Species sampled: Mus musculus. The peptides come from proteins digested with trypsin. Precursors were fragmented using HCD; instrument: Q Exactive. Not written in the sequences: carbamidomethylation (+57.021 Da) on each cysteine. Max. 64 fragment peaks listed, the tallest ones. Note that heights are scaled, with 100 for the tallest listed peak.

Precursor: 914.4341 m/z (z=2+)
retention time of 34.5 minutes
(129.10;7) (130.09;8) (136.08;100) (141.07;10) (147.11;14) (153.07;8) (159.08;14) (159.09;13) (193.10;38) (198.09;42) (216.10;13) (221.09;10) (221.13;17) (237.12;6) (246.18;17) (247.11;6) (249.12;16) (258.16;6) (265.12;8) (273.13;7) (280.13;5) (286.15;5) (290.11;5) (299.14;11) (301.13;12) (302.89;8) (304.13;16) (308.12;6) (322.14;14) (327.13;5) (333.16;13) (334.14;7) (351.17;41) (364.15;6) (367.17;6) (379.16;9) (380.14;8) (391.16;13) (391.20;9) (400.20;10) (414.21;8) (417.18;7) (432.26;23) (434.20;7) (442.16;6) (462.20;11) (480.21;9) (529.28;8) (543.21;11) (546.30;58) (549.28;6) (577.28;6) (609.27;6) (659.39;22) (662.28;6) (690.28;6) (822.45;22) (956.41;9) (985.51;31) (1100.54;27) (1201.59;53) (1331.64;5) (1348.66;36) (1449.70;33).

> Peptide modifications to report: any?
None.

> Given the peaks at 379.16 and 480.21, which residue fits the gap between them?
A residue mass of 101.05, that of threonine (T), matches the observed gap of 101.05.

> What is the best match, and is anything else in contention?
1. ASGYTFTDYYINWVK	confident

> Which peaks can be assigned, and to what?
y1 = 147.11; y2 = 246.18; y3 = 432.26; y4 = 546.30; y5 = 659.39; y6 = 822.45; y7 = 985.51; y8 = 1100.54; y9 = 1201.59; y10 = 1348.66; y11 = 1449.70; b2 = 159.08; b3 = 216.10; b4 = 379.16; b5 = 480.21; y1-H2O = 129.10; y1-NH3 = 130.09; y4-NH3 = 529.28; b2-H2O = 141.07; b3-H2O = 198.09; b5-H2O = 462.20; b6-H2O = 609.27; a4 = 351.17; int(GY-CO) = 193.10; int(GY) = 221.09; int(TF-CO) = 221.13; int(YT-CO) = 237.12; int(YT-H2O) = 247.11; int(TF) = 249.12; int(WV-CO) = 258.16; int(YT) = 265.12; int(NW-CO) = 273.13; int(WV) = 286.15; int(SGY-H2O) = 290.11; int(NW) = 301.13; int(GYT-H2O) = 304.13; int(SGY) = 308.12; int(GYT) = 322.14; int(YY) = 327.13; int(FTD) = 364.15; int(TDY) = 380.14; int(YIN) = 391.20; int(NWV) = 400.20; int(INW) = 414.21; int(DYY) = 442.16; int(TDYY) = 543.21; int(YINW) = 577.28; Imm-Y = 136.08; Imm-W = 159.09